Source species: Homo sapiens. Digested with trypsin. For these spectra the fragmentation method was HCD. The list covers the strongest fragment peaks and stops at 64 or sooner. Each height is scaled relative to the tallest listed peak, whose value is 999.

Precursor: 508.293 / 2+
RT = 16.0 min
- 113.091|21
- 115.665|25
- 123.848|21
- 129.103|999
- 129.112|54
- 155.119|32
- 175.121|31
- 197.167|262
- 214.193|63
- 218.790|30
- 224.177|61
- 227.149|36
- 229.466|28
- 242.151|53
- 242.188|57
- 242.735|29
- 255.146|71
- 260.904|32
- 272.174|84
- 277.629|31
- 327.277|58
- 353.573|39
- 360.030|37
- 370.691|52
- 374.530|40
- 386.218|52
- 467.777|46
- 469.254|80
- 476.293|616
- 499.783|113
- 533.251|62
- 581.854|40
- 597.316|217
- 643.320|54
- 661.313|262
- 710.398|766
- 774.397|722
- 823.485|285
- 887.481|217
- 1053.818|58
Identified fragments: y1 +R 175.12 | y2 +P 272.17 | y3 +N 386.22 | y4 +M[Oxidation] 533.25 | y5 +Q 661.31 | y6 +L 774.40 | y7 +I 887.48 | b2 +KI 242.19 | y2-17 255.15 | y4-64 469.25 | y5-64 597.32 | y6-64 710.40 | y7-64 823.49 | b2-18 224.18 | a2 214.19 | a3 327.28 | precursor-64^2 476.29 | precursor-17^2 499.78
Match: KILQM[Oxidation]NPR (99%)
Elemental formula: C43H78N14O12S
Share of listed intensity explained: 65%
Cleavages seen: 7 of 7
Measured neutral mass: 1014.571 Da